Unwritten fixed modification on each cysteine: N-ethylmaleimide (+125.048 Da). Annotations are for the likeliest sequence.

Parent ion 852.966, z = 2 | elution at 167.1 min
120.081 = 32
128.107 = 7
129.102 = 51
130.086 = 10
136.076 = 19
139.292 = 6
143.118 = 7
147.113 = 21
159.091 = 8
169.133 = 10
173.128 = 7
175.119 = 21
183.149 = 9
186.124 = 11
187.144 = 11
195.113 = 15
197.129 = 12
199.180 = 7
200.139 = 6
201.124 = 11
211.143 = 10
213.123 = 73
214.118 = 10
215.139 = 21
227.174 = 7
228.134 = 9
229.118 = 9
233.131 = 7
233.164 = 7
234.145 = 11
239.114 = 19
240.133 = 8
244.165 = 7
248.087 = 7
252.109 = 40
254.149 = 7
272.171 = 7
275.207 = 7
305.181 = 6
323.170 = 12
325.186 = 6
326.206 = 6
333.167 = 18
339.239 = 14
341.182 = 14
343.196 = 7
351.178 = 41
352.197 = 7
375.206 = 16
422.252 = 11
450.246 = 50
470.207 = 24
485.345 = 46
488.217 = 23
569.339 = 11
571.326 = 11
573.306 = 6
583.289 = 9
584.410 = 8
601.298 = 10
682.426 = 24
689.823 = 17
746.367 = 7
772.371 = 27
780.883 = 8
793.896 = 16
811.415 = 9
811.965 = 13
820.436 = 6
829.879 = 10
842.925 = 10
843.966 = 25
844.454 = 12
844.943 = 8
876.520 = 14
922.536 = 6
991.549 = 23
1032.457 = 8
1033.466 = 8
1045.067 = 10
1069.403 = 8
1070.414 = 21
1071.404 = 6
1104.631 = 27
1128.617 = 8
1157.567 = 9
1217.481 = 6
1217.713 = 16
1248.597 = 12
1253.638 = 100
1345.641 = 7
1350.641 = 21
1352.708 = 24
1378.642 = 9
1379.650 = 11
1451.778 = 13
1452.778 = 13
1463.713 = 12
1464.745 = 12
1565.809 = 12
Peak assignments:
- 147.113: y1
- 275.207: y2
- 485.345: y4
- 584.410: y5
- 876.520: y7
- 991.549: y8
- 1104.631: y9
- 1217.713: y10
- 213.123: b2
- 341.182: b3
- 488.217: b4
- 601.298: b5
- 129.102: y1-H2O
- 130.086: y1-NH3
- 195.113: b2-H2O
- 323.170: b3-H2O
- 470.207: b4-H2O
- 583.289: b5-H2O
- 1253.638: b11-CH4SO
- 128.107: a1
- 573.306: a5
- 843.966: prec-H2O++
- 844.454: prec-NH3++
- 339.239: internal-PLK
- 136.076: Imm-Y
Assignment: (+42.01)-LGQM(+15.99)ILDYEVPLKK (prob. 65%)

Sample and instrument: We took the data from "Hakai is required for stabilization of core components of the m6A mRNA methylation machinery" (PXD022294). Sample origin: Drosophila melanogaster. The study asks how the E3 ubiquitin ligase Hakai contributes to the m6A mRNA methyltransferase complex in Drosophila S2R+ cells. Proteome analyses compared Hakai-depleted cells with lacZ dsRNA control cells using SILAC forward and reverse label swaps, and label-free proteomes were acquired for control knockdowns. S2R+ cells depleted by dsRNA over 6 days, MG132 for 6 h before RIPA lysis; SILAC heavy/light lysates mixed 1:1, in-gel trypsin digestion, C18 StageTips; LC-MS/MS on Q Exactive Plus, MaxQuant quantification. The sample: strain: S2R+; material: cells; genotype: control knockdown (lacZ dsRNA). Protease used: trypsin. Acquired on Q Exactive Plus with HCD.